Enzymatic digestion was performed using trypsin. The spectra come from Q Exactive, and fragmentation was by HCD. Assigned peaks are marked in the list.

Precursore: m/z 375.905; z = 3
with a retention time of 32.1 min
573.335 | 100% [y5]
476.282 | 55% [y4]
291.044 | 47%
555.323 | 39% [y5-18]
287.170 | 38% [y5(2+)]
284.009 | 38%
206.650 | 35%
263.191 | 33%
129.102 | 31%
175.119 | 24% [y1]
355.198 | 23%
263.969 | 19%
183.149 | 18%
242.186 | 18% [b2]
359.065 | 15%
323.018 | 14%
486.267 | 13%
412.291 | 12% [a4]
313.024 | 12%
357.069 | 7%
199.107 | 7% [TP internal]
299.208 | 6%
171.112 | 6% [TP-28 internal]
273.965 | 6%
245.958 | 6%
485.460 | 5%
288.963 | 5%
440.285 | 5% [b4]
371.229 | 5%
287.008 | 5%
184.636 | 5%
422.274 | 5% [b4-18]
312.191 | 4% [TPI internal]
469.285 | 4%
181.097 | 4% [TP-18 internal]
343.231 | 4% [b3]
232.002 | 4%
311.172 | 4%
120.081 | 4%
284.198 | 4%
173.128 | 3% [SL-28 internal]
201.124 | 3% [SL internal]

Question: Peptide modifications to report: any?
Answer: Modifications to report: none.

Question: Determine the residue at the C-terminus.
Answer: Arginine, R.

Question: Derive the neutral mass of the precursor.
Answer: 1124.693 Da, which is the difference m/z − 1.00728 multiplied by 3.

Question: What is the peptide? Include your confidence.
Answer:
1) IKTPIPTSLR [confident]

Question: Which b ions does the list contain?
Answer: b2, b3 and b4.